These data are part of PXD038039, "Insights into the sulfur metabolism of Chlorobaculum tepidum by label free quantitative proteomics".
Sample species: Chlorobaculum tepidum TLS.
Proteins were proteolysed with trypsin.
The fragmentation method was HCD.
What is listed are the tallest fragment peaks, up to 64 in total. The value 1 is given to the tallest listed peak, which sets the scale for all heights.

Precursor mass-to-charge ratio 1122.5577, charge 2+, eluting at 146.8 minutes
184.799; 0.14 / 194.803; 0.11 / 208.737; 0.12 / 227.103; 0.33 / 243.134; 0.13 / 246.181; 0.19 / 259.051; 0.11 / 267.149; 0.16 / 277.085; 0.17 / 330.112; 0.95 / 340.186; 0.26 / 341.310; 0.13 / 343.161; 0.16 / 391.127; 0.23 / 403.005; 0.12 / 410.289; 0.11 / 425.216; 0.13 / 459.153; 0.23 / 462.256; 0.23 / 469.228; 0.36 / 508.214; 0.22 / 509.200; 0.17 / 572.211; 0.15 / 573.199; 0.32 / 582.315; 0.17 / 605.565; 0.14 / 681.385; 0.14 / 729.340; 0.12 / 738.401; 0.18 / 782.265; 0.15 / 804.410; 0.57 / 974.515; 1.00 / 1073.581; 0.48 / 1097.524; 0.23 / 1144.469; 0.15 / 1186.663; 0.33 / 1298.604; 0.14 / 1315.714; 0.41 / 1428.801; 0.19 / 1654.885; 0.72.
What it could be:
#1 QAM(ox)ENPEIEIVGINDLTDVK (prob. 0.90)
Mods: oxidation on M3
Formula: C95H158N24O36S
Error: +0.8 ppm
Matched intensity: 75%
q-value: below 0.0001
From protein: Glyceraldehyde-3-phosphate dehydrogenase (gapA, Q8KCE2)
Residues: 21-40
Residues the ladder does not order: Q1-N5, P6-E7, G12-I13, N14-L16, T17-D18, V19-K20
Peak labels: 246.18 = y2+; 462.26 = y4+; 804.41 = y7+; 974.52 = y9+; 1073.58 = y10+; 1186.66 = y11+; 1315.71 = y12+; 1428.80 = y13+; 1654.89 = y15+; 330.11 = b3-NH3+; 459.15 = b4-NH3+; 572.21 = b5-H2O+; 573.20 = b5-NH3+; 227.10 = int PE; 243.13 = int EI; 277.09 = int M(ox)E; 340.19 = int PEI; 343.16 = int IND; 391.13 = int M(ox)EN; 469.23 = int PEIE; 582.32 = int PEIEI; 681.39 = int PEIEIV